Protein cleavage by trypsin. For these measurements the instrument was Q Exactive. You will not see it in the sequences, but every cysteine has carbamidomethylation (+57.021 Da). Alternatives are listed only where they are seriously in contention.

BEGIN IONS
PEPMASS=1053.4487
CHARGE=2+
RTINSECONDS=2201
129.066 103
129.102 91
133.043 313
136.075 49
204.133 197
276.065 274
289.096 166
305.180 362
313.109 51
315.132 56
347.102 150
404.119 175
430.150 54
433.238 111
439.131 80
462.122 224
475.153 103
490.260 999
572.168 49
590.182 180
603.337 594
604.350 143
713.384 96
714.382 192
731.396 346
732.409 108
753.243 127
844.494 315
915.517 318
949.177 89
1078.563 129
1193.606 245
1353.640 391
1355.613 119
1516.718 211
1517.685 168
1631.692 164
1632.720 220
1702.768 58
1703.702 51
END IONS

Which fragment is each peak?
y2+ +GK	204.133
y3+ +T	305.180
y4+ +Q	433.238
y5+ +G	490.260
y6+ +I	603.337
y7+ +Q	731.396
y8+ +L	844.494
y9+ +A	915.517
y10+ +Y	1078.563
y11+ +D	1193.606
y12+ +C	1353.640
y13+ +Y	1516.718
y15+ +AD	1702.768
b2+ +GA	129.066
b3+ +C	289.096
b4+ +D	404.119
b5+ +A	475.153
b6+ +D	590.182
b7+ +Y	753.243
y1-H2O+	129.102
y7-H2O+	713.384
y7-NH3+	714.382
b6-H2O+	572.168
internal CD	276.065
internal ACD	347.102
internal CDAD	462.122
imm(C(cam))	133.043
imm(Y)	136.075

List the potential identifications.
GACDADYCDYALQIGQTGK 99%

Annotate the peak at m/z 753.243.
m/z 753.243 represents b7+, namely the first 7 residues (GACDADY), charge 1+.

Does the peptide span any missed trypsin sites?
None present.

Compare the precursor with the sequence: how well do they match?
The expected m/z is 1053.4488, making the error -0.1 ppm.